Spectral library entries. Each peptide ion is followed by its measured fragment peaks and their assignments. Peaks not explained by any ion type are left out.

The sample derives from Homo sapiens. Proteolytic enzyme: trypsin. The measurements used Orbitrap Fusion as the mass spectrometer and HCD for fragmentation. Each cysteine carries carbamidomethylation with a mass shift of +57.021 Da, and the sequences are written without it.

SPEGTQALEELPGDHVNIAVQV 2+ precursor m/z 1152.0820
157.097=0.13 = a2
185.092=0.12 = b2
227.103=0.13 = PE internal
228.134=0.45 = y2-H2O
229.118=0.23 = y2-NH3
246.145=0.29 = y2
299.172=0.12 = NIA internal
314.135=0.15 = b3
345.214=0.13 = y3
454.194=0.15 = b5-H2O
472.204=0.16 = b5
582.252=0.24 = b6-H2O
600.263=0.31 = b6
620.280=0.13 = PGDHVN internal
653.289=0.27 = b7-H2O
671.301=0.37 = b7
766.374=0.19 = b8-H2O
784.385=0.27 = b8
887.917=0.35 = b17 2+
913.430=0.20 = b9
944.458=0.27 = b18 2+
979.978=0.23 = b19 2+
980.477=0.32 = b19 2+ isotope
1024.458=0.14 = b10-H2O
1029.510=0.26 = b20 2+
1042.468=0.33 = b10
1093.540=0.13 = b21 2+
1137.542=0.20 = b11-H2O
1148.606=1.00 = y11
1155.553=0.43 = b11
1261.691=0.21 = y12
1390.732=0.14 = y13
1519.774=0.21 = y14
1632.855=0.16 = y15
How sure: firm, 99%

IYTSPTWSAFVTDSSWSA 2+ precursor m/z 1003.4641
159.092=0.89 = imm W
177.087=0.15 = y2
274.118=0.15 = WS internal
277.154=0.09 = b2
363.166=0.29 = y3
378.202=0.09 = b3
447.224=0.18 = b4-H2O
450.199=0.09 = y4
465.234=0.14 = b4
537.229=0.09 = y5
652.257=0.12 = y6
663.336=0.16 = b6
753.304=1.00 = y7
831.404=0.19 = b7-H2O
849.414=0.44 = b7
852.372=0.46 = y8
936.443=0.16 = b8
981.430=0.11 = y9-H2O
989.474=0.16 = b9-H2O
994.458=0.18 = parent-H2O 2+
999.442=0.37 = y9
1007.483=0.27 = b9
1070.478=0.13 = y10
1136.541=0.14 = b10-H2O
1154.551=0.28 = b10
1157.511=0.23 = y11
1235.609=0.16 = b11-H2O
1253.619=0.42 = b11
1625.750=0.15 = b15-H2O
How sure: firm, 99%